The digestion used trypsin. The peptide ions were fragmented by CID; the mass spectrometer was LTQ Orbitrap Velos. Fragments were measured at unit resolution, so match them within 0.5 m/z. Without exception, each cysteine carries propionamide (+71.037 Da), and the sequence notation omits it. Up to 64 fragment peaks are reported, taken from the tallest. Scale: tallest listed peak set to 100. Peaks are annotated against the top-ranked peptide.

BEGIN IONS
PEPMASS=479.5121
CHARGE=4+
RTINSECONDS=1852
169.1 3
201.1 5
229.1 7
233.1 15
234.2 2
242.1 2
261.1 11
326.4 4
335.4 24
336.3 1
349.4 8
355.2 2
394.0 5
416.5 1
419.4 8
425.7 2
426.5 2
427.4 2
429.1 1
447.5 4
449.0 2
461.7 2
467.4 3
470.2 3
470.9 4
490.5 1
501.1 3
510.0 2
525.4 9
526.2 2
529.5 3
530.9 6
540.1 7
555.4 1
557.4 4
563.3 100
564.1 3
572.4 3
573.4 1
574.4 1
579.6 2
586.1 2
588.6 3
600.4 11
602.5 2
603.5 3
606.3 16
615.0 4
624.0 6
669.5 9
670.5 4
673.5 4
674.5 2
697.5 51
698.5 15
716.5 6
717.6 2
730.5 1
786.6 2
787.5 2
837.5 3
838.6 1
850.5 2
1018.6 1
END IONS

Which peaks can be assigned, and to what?
572.4 (y5), 669.5 (y6 +P), 335.4 (y6++), 837.5 (y8 +PA), 419.4 (y8++), 673.5 (y13++), 525.4 (y15+++ +DL), 563.3 (y16+++ +L), 606.3 (y17+++ +E), 229.1 (b2 +VE), 540.1 (b10++), 588.6 (b11++ +P), 624.0 (b12++ +A), 201.1 (a2), 600.4 (y17-H2O+++ or y17-NH3+++), 573.4 (y5 13C), 670.5 (y6 13C), 838.6 (y8 13C)

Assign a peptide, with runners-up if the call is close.
VELDLAHQTAPAPAEKPK
Reliability: 99%
Other possibilities: nothing close

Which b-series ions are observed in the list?
b2, b10, b11 and b12.

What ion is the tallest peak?
The peak at m/z 563.3 is y16+++: the last 16 residues (LDLAHQTAPAPAEKPK), charge 3+.

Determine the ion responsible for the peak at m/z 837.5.
At m/z 837.5 the ion is y8, which denotes the last 8 residues (PAPAEKPK), charge 1+.

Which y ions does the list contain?
y5, y6, y8, y13, y15, y16 and y17.